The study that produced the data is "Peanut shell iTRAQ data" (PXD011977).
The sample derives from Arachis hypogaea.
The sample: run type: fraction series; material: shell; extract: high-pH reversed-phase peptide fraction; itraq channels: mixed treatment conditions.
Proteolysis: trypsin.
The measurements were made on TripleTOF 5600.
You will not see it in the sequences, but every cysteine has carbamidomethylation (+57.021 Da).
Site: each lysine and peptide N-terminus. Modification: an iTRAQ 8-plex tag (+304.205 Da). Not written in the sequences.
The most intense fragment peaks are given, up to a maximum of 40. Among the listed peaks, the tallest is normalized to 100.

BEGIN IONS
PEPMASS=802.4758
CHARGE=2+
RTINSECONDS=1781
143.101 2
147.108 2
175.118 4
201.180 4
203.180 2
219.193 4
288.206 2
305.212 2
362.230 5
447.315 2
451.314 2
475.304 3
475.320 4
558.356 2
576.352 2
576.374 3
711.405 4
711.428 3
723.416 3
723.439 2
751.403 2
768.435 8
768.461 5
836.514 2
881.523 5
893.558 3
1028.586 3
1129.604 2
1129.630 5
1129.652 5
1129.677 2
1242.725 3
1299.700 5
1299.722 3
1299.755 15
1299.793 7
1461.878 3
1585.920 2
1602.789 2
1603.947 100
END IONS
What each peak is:
ion	m/z
y1 +R	175.118
y2 +I	288.206
y7	711.405
y8 +G	768.435
y9 +I	881.523
y10 +F	1028.586
y11 +T	1129.630
y12 +L	1242.725
b1 +G	362.230
b2 +L	475.320
b3 +T	576.374
b4 +F	723.439
b5 +I	836.514
y8-17	751.403
b3-18	558.356
a2	447.315
precursor	1603.947
whole tag	305.212
Call: GLTFIGPPASAIR
Confidence: 0.99
Mods: only the fixed ones
Chemical formula: C67[13C]7H122N19[15N]O19
Calculated mass: 1602.9400 Da
Precursor mass error: -1.9 ppm
Matched intensity: 67%
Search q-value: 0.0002
Source protein: Methylcrotonoyl-CoA carboxylase subunit alpha (Ahy_A02g008765, A0A445EFE9)
Protein's organism: Arachis hypogaea